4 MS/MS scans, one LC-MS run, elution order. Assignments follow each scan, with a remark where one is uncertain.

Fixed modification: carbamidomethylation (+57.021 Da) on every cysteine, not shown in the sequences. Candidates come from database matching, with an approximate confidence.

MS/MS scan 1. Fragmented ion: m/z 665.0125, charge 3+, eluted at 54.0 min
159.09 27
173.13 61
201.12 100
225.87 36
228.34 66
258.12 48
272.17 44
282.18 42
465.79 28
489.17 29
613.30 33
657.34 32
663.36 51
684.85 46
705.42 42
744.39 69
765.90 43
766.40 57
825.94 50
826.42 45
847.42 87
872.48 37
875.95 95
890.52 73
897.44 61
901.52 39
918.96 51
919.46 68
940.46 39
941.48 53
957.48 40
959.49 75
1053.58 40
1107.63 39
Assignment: ISVYYNEAYGK(+43.01)KYVPR
Est. probability: 0.20
Close rivals: ISVYYNEAYGKK(+43.01)YVPR - 0.15
Labelled peaks, taking the likeliest candidate: a2+ = 173.13 | b2+ = 201.12 | y2+ = 272.17 | b3-H2O+ = 282.18 | y12++ = 765.90 | y12++ isotope = 766.40 | y13++ = 847.42 | y7+ = 890.52 | y8+ = 1053.58

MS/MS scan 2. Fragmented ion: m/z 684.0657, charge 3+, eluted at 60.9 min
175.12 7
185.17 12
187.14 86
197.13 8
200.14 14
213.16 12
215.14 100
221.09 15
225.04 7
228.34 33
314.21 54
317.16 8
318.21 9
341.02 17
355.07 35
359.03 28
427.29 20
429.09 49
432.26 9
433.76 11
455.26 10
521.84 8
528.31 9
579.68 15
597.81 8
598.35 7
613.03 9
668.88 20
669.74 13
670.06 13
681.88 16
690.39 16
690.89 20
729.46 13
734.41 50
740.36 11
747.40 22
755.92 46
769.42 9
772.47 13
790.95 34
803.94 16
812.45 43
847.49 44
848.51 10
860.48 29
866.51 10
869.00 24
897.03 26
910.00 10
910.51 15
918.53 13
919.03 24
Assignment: TLVLLMGK(+43.01)EGVHGGLINKK
Est. probability: 0.40
Close rivals: TLVLLMGKEGVHGGLINK(+43.01)K - 0.25; TLVLLMGKEGVHGGLINKK(+43.01) - 0.15
Labelled peaks, taking the likeliest candidate: int(LV-CO) = 185.17 | a2+ = 187.14 | b2-H2O+ = 197.13 | int(LV) = 213.16 | b2+ = 215.14 | b3+ = 314.21 | b4+ = 427.29 | y8++ = 433.76 | y13-NH3++ = 681.88 | y13++ = 690.39 | y13++ isotope = 690.89 | y7+ = 729.46 | y14-NH3++ = 747.40 | y14++ = 755.92 | y15-NH3++ = 803.94 | y15++ = 812.45 | y16-NH3++ = 860.48 | y8+ = 866.51 | y16++ = 869.00 | y17-NH3++ = 910.00 | y17-NH3++ isotope = 910.51 | y17++ = 918.53 | y17++ isotope = 919.03

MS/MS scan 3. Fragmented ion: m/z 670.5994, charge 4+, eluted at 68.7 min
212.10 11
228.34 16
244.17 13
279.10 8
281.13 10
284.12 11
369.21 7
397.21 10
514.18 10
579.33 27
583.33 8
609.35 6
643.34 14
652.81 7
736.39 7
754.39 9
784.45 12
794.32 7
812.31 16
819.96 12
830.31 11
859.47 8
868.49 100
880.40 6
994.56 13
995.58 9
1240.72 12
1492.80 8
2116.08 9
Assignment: EGDETPNSIPADIVFVIKDKEHPK as its M+1 isotope
Est. probability: 0.90
Labelled peaks: int(PN) = 212.10 | y2+ = 244.17 | int(PAD) = 284.12 | int(SIPA) = 369.21 | int(IPAD) = 397.21 | b5-H2O+ = 514.18 | y15+++ = 579.33 | y13++ = 784.45 | b8-H2O+ = 812.31 | y14++ = 819.96 | b8+ = 830.31 | y15-H2O++ = 859.47 | y15++ = 868.49 | y8+ = 994.56 | y10+ = 1240.72

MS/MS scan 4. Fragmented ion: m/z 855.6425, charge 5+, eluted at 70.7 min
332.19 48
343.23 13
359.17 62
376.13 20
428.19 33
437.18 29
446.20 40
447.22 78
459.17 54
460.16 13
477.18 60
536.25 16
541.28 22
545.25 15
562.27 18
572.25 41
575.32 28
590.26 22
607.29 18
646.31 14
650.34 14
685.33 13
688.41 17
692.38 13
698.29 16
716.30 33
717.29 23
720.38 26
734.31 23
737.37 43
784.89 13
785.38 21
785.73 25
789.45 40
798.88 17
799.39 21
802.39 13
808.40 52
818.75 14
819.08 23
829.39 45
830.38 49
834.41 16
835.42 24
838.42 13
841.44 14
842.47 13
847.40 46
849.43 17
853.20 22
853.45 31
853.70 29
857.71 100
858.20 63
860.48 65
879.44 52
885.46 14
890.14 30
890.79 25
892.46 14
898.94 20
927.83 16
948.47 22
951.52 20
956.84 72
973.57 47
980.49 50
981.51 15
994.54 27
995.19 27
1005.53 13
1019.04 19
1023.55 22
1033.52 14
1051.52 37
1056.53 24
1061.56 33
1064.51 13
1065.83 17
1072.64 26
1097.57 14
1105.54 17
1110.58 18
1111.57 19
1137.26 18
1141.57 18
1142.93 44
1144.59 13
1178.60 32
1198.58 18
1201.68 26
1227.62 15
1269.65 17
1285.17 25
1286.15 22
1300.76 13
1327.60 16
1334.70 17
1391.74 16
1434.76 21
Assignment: CTNTISGIPFNSISLVNVYRPGVHCADVEVIATLKN(+0.98)GQK as its M+1 isotope
Est. probability: 0.90
Labelled peaks: y3+ = 332.19 | int(TLK) = 343.23 | int(PFN) = 359.17 | b3+ = 376.13 | int(PFNS) = 446.20 | y4+ = 447.22 | b4-H2O+ = 459.17 | b4+ = 477.18 | a5+ = 562.27 | b5-H2O+ = 572.25 | y5+ = 575.32 | b5+ = 590.26 | y6+ = 688.41 | b7-H2O+ = 716.30 | b7-NH3+ = 717.29 | b7+ = 734.31 | y7+ = 789.45 | y22+++ = 819.08 | b8-H2O+ = 829.39 | b8-NH3+ = 830.38 | y8-H2O+ = 842.47 | b8+ = 847.40 | y8+ = 860.48 | y24+++ = 890.14 | y16++ = 892.46 | y25+++ = 927.83 | y26+++ = 956.84 | y9+ = 973.57 | y27+++ = 994.54 | y19++ = 1019.04 | y28+++ = 1023.55 | y29+++ = 1061.56 | y10+ = 1072.64 | y30+++ = 1110.58 | y31+++ = 1142.93 | y21++ = 1178.60 | y11+ = 1201.68 | y23++ = 1285.17 | y12+ = 1300.76 | y24++ = 1334.70 | y26++ = 1434.76

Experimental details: The sample derives from Mus musculus. Platelet lysate proteins reduced, alkylated, trypsin digested, desalted on R3-C18 SPE, glycopeptides enriched by ZIC-HILIC-C8 SPE; nanoLC C18 75 min gradient, Orbitrap Exploris 480 positive mode DDA top10 HCD. Sample conditions: material: platelet lysate; extract: HILIC glycopeptide enrichment of tryptic peptides. Proteins were proteolysed with trypsin. Fragment spectra were generated by HCD and measured on Orbitrap Exploris 480.